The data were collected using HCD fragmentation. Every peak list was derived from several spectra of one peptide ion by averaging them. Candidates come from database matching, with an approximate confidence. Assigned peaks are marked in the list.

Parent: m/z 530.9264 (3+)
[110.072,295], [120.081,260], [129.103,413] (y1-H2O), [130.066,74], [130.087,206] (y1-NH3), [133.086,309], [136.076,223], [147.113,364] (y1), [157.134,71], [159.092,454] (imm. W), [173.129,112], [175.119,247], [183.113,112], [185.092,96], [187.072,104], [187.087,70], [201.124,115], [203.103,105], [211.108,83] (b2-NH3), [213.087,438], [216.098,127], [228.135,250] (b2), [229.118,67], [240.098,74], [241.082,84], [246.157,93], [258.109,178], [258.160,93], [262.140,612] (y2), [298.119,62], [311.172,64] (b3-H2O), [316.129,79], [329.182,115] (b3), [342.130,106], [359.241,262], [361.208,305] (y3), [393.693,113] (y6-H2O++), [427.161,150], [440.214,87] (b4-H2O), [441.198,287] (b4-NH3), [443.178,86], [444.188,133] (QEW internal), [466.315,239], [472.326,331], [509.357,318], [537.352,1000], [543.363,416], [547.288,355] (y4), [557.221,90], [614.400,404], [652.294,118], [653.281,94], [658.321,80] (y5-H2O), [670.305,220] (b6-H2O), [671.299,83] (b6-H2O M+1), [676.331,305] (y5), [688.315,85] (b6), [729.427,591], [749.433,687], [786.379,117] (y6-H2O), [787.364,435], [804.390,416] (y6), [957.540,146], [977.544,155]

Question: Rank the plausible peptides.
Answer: LNTEETVQEWVDK (prob. 99%)

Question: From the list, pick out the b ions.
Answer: b2, b3 and b6.

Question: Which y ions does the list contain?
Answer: y1, y2, y3, y4, y5 and y6.

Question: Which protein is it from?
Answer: Tyrosine--tRNA ligase (tyrS, P0AGJ9), residues 91 to 103.

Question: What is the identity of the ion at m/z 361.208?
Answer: m/z 361.208 = y3; the last 3 residues (VDK), charge 1+.